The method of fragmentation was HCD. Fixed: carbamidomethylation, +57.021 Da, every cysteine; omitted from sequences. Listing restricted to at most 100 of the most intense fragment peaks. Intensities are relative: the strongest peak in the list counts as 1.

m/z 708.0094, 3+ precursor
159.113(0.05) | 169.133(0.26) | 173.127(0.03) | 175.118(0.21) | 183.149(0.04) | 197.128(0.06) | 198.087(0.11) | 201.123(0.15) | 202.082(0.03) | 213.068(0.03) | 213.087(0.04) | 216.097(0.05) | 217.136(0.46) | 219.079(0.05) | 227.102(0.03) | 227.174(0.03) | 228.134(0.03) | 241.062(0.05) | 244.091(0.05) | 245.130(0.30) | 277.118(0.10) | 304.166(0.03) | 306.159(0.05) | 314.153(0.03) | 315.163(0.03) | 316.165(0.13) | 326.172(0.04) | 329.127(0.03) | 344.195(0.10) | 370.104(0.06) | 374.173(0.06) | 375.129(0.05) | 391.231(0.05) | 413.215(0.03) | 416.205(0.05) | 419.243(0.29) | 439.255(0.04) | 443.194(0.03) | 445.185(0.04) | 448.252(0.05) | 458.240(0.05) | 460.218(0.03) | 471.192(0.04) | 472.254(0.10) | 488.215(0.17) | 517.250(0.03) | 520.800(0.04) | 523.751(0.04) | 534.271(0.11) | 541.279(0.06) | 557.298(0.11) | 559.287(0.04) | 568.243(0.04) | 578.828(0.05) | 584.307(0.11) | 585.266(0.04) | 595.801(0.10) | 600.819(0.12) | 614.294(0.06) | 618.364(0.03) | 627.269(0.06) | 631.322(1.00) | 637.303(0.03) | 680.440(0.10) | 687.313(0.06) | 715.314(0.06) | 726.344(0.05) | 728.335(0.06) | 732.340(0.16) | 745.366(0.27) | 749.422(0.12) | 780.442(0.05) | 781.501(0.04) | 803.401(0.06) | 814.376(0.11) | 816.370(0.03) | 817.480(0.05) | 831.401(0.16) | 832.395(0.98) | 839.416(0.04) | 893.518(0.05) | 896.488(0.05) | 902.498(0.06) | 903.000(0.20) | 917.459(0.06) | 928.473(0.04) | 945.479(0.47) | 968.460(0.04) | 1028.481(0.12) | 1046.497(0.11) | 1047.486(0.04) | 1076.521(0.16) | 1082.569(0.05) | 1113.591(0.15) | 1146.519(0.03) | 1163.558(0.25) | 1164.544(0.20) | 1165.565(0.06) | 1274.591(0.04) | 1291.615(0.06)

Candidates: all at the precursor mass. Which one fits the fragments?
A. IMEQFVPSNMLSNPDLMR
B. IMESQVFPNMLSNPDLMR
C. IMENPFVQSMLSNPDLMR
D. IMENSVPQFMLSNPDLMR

C = IMENPFVQSMLSNPDLMR.

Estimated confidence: 0.99
Peak annotations: 175.118 (y1) | 306.159 (y2) | 419.243 (y3) | 534.271 (y4) | 631.322 (y5) | 316.165 (y5 2+) | 745.366 (y6) | 832.395 (y7) | 945.479 (y8) | 1076.521 (y9) | 1163.558 (y10) | 1291.615 (y11) | 245.130 (b2) | 374.173 (b3) | 488.215 (b4) | 585.266 (b5) | 732.340 (b6) | 831.401 (b7) | 1046.497 (b9) | 517.250 (y4-NH3) | 614.294 (y5-NH3) | 728.335 (y6-NH3) | 1146.519 (y10-NH3) | 1274.591 (y11-NH3) | 637.303 (y11-H2O 2+) | 471.192 (b4-NH3) | 568.243 (b5-NH3) | 715.314 (b6-NH3) | 814.376 (b7-NH3) | 1028.481 (b9-H2O) | 217.136 (a2) | 173.127 (internal-LS-CO) | 198.087 (internal-QS-H2O) | 201.123 (internal-LS) | 202.082 (internal-SN) | 213.087 (internal-PD) | 216.097 (internal-QS) | 219.079 (internal-SM) | 228.134 (internal-VQ) | 244.091 (internal-EN) | 315.163 (internal-VQS) | 326.172 (internal-PDL) | 344.195 (internal-PFV) | 375.129 (internal-MEN) | 458.240 (internal-NPFV) | 472.254 (internal-PFVQ) | 559.287 (internal-PFVQS)